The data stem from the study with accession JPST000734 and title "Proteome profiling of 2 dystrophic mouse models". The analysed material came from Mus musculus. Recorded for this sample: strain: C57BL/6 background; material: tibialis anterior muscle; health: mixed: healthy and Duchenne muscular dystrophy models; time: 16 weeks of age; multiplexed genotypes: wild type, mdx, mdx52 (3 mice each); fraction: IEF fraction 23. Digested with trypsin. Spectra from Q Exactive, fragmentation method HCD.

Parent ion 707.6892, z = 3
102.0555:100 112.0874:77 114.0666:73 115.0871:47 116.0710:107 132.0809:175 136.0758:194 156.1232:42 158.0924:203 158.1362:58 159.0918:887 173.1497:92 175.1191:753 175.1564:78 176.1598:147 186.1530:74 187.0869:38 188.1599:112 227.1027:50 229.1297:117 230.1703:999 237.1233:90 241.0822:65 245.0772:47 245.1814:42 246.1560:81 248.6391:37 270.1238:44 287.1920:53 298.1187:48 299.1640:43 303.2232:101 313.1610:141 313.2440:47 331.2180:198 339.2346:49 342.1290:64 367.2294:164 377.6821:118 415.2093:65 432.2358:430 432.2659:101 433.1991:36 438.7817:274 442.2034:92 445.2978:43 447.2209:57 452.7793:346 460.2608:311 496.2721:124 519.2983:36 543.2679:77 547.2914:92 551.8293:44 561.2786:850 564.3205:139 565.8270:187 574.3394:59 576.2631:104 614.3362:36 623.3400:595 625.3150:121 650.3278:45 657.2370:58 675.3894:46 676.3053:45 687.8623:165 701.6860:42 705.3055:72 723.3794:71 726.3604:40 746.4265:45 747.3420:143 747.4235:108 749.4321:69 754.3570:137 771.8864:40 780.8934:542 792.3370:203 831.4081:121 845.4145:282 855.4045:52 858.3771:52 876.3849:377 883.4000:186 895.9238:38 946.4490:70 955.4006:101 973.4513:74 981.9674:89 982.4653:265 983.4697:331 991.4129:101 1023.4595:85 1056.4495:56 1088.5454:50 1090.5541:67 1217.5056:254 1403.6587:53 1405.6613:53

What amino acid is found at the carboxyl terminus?
Residue: arginine (R).

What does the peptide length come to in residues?
The peptide has 14 residues.

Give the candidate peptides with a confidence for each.
(+229.16)-TQ(+0.98)SK(+229.16)PEDEADEWAR, high

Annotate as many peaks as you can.
immonium E (102.0555), immonium R-17 (112.0874), y1-17 (158.0924), immonium W (159.0918), y1 (175.1191), internal PE (227.1027), y2-17 (229.1297), tag ion (230.1703), internal ED (245.0772), y2 (246.1560), a1 (303.2232), b1 (331.2180), internal PED (342.1290), y3-17 (415.2093), y3 (432.2358), a2 (432.2659), internal SK(+229.16) (445.2978), b4^2+ (452.7793), b2 (460.2608), a3 (519.2983), y4-18 (543.2679), b3 (547.2914), y4 (561.2786), b6^2+ (565.8270), internal Q(+0.98)SK(+229.16) (574.3394), b7-18^2+ (614.3362), b7^2+ (623.3400), internal PEDEAD (657.2370), y5 (676.3053), b8^2+ (687.8623), precursor-18^3+ (701.6860), b9^2+ (723.3794), y6 (747.3420), b10-18^2+ (771.8864), b10^2+ (780.8934), y12^2+ (831.4081), b11^2+ (845.4145), y7-18 (858.3771), y7 (876.3849), y13^2+ (895.9238), y8 (991.4129), y10 (1217.5056)

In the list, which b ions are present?
b1, b2, b3, b4, b6, b7, b8, b9, b10 and b11.

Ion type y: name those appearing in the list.
y1, y2, y3, y4, y5, y6, y7, y8, y10, y12 and y13.